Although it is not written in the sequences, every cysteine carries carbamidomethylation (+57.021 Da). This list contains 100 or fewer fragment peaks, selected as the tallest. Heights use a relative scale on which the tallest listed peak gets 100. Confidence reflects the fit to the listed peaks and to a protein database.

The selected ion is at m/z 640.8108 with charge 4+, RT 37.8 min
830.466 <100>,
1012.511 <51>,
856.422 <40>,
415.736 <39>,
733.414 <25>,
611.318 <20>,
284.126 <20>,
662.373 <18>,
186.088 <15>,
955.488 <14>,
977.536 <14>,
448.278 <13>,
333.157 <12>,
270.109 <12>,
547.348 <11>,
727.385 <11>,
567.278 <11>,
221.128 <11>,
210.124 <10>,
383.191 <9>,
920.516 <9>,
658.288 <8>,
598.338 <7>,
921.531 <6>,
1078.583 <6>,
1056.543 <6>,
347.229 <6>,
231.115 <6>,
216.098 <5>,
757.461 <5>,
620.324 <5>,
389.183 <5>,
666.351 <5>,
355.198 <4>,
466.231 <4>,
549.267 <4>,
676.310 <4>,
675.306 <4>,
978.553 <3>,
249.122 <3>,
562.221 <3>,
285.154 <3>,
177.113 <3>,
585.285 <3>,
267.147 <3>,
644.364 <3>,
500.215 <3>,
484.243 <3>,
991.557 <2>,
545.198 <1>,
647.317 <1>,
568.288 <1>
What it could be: {"NAFGDGLSQSAEGTFTFPADVTTVK": 0.99}
Mods: none | Calculated mass: 2559.2129 Da | Matched intensity: 56% | Cleavages seen: 11 of 24 | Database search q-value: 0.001 | Neutral mass: 2559.214 Da
Assignments: b2 at 186.088, int(SQ) at 216.098, int(TF-CO) at 221.128, int(TF-H2O) at 231.115, int(TF) at 249.122, int(PAD) at 284.126, b3 at 333.157, y3 at 347.229, int(PADV) at 383.191, y8++ at 415.736, y4 at 448.278, int(PADVT) at 484.243, b6-NH3 at 545.198, y5 at 547.348, y6-H2O at 644.364, a7 at 647.317, b7-NH3 at 658.288, y6 at 662.373, b7 at 675.306, y7 at 733.414, y8 at 830.466, y9 at 977.536, y10 at 1078.583

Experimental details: The digestion used trypsin. The instrument used was Q Exactive.